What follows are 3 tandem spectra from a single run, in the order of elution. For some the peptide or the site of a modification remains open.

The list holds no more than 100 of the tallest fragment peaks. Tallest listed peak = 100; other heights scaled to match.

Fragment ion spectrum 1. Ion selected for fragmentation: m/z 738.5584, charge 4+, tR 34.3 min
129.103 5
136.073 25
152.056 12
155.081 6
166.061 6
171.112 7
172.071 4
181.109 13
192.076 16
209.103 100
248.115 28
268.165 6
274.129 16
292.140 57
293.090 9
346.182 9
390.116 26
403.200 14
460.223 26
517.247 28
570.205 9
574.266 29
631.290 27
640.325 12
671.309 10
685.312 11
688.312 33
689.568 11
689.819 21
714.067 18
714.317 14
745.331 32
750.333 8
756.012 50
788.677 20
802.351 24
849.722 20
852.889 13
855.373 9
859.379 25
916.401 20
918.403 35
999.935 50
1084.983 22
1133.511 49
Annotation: 136.073 Y immonium, 155.081 PG internal, 171.112 GI internal, 172.071 GGG internal, 181.109 a2, 209.103 b2, 268.165 PGI internal, 292.140 b3-H3PO4, 346.182 y4, 390.116 b3, 403.200 y5, 460.223 y6, 517.247 y7, 570.205 b5-H2O, 574.266 y8, 631.290 y9, 688.312 y10, 714.067 prec-H3PO4++++, 714.317 prec-H3PO4++++ 13C, 745.331 y11, 788.677 y28+++, 802.351 y12, 852.889 y23-H3PO4++, 855.373 b8, 859.379 y13, 916.401 y14, 918.403 y24-H3PO4++, 999.935 y25-H3PO4++, 1084.983 y27-H3PO4++, 1133.511 y28-H3PO4++
Peptide candidates:
- AHT(ph)PTPGIYMGRPTHS(ph)GGGGGGGGGGGGGGGGR	65%
- AHT(ph)PTPGIYMGRPT(ph)HSGGGGGGGGGGGGGGGGR	30%

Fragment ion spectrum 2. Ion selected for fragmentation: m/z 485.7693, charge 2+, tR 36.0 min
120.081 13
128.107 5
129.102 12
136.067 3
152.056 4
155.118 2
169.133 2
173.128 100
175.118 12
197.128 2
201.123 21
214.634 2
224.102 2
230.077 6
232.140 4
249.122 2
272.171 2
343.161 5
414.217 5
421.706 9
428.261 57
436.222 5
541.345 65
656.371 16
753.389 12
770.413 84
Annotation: none made
Peptide candidates: not identified

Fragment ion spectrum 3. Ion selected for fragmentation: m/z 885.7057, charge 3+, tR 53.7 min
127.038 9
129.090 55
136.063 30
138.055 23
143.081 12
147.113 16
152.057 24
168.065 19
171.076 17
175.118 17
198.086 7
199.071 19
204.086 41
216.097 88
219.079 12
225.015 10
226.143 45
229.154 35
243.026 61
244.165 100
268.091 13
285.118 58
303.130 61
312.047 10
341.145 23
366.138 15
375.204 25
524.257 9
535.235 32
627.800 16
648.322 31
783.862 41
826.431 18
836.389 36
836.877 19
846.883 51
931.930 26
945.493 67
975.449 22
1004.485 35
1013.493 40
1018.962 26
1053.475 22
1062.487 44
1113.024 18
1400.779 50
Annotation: 147.113 y1, 198.086 b2-H2O, 199.071 b2-NH3, 216.097 b2, 219.079 SM internal, 244.165 y2, 285.118 b3-H2O, 303.130 b3, 375.204 y3, 535.235 y4, 648.322 y5, 783.862 y13++, 846.883 y15-H3PO4++, 931.930 y17-H3PO4++, 945.493 y8, 975.449 y18-H3PO4++, 1018.962 y19-H3PO4++, 1062.487 y20-H3PO4++
Peptide candidates:
- TNSMSSSGLGS(ph)PNRSS(ph)PSIIC(cam)MPK	80%
- TNSMSSSGLGS(ph)PNRS(ph)SPSIIC(cam)MPK	15%

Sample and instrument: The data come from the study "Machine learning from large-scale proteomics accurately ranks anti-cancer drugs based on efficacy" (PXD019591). Sample species: Homo sapiens. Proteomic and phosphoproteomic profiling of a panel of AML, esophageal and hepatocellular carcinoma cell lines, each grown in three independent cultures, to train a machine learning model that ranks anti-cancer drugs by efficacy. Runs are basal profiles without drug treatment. Experimental condition: material: cancer cell line. Enzyme: trypsin. Instrument used: Q Exactive Plus.